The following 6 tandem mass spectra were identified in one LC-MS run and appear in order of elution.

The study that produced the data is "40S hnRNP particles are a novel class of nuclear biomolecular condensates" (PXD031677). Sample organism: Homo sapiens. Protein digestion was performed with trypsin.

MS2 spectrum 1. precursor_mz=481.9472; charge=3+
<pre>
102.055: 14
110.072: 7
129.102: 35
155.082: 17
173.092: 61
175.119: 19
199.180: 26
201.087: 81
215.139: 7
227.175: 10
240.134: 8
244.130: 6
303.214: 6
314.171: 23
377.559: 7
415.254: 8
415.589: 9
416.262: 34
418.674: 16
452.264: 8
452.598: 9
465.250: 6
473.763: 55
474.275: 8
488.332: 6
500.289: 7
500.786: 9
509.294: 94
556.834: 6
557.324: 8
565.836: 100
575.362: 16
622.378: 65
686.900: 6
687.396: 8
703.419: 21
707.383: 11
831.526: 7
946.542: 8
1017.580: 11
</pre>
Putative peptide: AEIIADKQSGKKR
ID confidence: secure
Annotated peaks:
102.055	immonium E
173.092	a2
175.119	y1
199.180	internal-II-CO
201.087	b2
227.175	internal-II
244.130	internal-DK
303.214	y2
314.171	b3
377.559	y10 3+
415.254	y11 3+
415.589	y11 3+ M+1
416.262	y7 2+
488.332	y4
500.289	y9-H2O 2+
509.294	y9 2+
556.834	y10-H2O 2+
557.324	y10-NH3 2+
565.836	y10 2+
575.362	y5
622.378	y11 2+
686.900	y12 2+
687.396	y12 2+ M+1
703.419	y6
946.542	y8
1017.580	y9

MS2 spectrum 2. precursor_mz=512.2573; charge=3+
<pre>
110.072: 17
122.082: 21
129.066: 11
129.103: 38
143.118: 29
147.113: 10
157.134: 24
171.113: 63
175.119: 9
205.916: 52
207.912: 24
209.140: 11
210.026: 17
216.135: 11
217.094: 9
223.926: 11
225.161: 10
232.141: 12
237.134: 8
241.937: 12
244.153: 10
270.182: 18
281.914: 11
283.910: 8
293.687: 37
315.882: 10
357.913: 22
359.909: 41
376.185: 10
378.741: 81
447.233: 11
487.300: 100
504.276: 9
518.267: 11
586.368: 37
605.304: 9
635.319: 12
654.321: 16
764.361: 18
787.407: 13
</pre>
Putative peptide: EQSKQAVEMKNDK
ID confidence: probable
Annotated peaks:
129.103	y1-H2O
147.113	y1
376.185	y3
504.276	y4
635.319	y5
654.321	b6-H2O
764.361	y6

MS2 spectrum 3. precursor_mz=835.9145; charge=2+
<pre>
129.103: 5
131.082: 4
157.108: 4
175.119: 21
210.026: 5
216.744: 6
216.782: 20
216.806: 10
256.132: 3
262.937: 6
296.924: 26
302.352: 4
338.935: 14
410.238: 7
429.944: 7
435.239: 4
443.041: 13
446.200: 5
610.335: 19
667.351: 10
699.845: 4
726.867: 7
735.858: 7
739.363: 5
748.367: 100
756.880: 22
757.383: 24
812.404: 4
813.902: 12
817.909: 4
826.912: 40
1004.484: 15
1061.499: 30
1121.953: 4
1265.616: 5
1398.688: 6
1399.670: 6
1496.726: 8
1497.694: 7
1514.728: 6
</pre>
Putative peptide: SAPPTRGPPPSYGGSSR
ID confidence: probable
Annotated peaks:
131.082	a2
157.108	y1-H2O
175.119	y1
256.132	b3
446.200	y5-NH3
610.335	b6
667.351	b7
699.845	y14-NH3 2+
748.367	y15-NH3 2+
756.880	y15 2+
757.383	y15 2+ M+1
826.912	precursor-H2O 2+
1004.484	y10
1061.499	y11
1265.616	b13
1398.688	y14-NH3
1496.726	b16

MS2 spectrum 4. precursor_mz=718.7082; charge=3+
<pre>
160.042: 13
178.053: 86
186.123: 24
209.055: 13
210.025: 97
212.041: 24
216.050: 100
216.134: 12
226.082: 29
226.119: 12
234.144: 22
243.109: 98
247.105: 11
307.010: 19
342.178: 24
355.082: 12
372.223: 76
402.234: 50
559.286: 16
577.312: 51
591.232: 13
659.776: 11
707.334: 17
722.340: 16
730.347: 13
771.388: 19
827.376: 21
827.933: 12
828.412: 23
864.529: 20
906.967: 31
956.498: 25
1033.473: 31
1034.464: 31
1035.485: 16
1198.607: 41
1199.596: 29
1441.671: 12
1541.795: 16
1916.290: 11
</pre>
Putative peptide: NQVGTISAGKPMFSHQVPQK
ID confidence: probable
Annotated peaks:
226.082	b2-NH3
243.109	b2
342.178	b3
372.223	y3
771.388	b8
827.933	y15 2+
828.412	b9
906.967	y17 2+
956.498	b10
1198.607	y10
1541.795	y14

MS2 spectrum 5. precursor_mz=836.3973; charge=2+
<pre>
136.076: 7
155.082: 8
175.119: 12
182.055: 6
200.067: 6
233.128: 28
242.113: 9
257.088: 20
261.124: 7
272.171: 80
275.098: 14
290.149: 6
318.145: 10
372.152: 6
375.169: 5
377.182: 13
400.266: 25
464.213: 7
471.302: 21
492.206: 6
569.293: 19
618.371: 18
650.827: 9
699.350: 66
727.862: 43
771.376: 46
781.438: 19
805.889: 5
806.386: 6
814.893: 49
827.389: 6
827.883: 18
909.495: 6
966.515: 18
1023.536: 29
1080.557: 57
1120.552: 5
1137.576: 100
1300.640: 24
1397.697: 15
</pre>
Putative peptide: GEQGYGFHLHGEKGR
ID confidence: probable
Annotated peaks:
136.076	immonium Y
175.119	y1
372.152	b4
569.293	y10 2+
650.827	y11 2+
827.389	precursor-H2O 2+
827.883	precursor-NH3 2+
1080.557	y9
1120.552	y10-NH3
1137.576	y10
1300.640	y11

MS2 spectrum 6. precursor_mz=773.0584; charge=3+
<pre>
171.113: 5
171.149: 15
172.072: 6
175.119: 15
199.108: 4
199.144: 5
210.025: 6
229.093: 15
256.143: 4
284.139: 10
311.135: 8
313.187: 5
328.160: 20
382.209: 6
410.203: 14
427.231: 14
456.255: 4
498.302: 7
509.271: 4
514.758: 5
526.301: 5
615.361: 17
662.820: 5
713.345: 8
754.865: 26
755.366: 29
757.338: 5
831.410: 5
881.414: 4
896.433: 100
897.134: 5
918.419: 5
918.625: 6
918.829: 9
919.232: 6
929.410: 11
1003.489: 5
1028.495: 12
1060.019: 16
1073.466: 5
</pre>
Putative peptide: VVNGGVPWPSPC(+57.02)PSPSSRPPSR
ID confidence: probable
Annotated peaks:
171.149	a2
172.072	internal-NG
175.119	y1
199.144	b2
229.093	internal-NGG
256.143	internal-PW-CO
284.139	internal-PW
313.187	b3
328.160	internal-VNGG
410.203	b5-NH3
427.231	b5
456.255	y4
498.302	a6
509.271	b6-NH3
526.301	b6
662.820	y12 2+
754.865	y14 2+
755.366	y14 2+ M+1
896.433	y16 2+
1028.495	b20 2+
1060.019	y20 2+